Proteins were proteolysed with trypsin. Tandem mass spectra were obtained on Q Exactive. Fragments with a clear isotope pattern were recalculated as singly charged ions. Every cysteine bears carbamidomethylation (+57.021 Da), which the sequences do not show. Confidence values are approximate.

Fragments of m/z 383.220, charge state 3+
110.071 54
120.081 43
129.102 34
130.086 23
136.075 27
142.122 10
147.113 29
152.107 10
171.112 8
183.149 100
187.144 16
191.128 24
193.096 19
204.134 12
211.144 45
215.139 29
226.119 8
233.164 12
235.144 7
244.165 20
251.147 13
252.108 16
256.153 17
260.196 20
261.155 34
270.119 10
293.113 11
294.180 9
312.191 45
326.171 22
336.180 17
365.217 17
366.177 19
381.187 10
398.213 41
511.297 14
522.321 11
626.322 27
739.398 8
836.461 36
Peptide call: PLTPLDIHNK (99%)
Elemental formula: C52H86N14O15 | Calculated mass: 1146.6397 Da | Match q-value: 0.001 | Residues whose order the peaks leave open: P1-L2, P4-L5
Peak assignments:
  147.11 y1+
  261.16 y2+
  398.21 y3+
  511.30 y4+
  256.15 y4++
  626.32 y5+
  836.46 y7+
  211.14 b2+
  312.19 b3+
  522.32 b5+
  129.10 y1-H2O+
  130.09 y1-NH3+
  381.19 y3-NH3+
  294.18 b3-H2O+
  183.15 a2+
  187.14 int LT-CO
  215.14 int LT
  252.11 int HN
  326.17 int PLD
  366.18 int DIH
  110.07 imm. H